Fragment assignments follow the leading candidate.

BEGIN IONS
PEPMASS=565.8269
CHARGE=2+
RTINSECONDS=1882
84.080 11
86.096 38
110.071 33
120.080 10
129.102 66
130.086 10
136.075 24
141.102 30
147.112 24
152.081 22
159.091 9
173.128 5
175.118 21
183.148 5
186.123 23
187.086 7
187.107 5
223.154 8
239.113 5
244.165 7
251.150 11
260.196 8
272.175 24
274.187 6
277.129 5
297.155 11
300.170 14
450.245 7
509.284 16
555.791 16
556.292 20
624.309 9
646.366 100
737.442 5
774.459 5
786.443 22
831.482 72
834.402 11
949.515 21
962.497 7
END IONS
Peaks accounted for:
mz,ion
175.12,y1
274.19,y2
646.37,y5
774.46,y6
831.48,y7
509.28,y8 2+
300.17,b2
272.18,a2
186.12,GK internal
84.08,imm. K-NH3
86.10,imm. L/I
120.08,imm. F
159.09,imm. W
Peptide matches:
- LWGKPFQVR - 99%
Chemical formula: C55H83N15O11
Precursor mass error: -0.4 ppm
Share of listed intensity explained: 46%
Bonds covered: 6 of 8
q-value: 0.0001
Precursor neutral mass: 1129.639 Da
Residues the ladder does not order: P5-Q7

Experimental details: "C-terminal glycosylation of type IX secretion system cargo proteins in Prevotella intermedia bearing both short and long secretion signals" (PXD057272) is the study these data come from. The sample was taken from Prevotella intermedia ATCC 25611 = DSM 20706. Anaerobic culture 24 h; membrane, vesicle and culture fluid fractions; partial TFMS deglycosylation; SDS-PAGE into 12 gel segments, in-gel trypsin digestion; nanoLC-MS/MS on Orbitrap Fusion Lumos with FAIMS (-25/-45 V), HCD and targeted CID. Sample conditions: strain: ATCC 25611; medium: brain-heart infusion and tryptic soy broth with hemin, vitamin K and cysteine; time: 24 h growth. Protease for the digest: trypsin. Spectra were acquired on Orbitrap Fusion Lumos.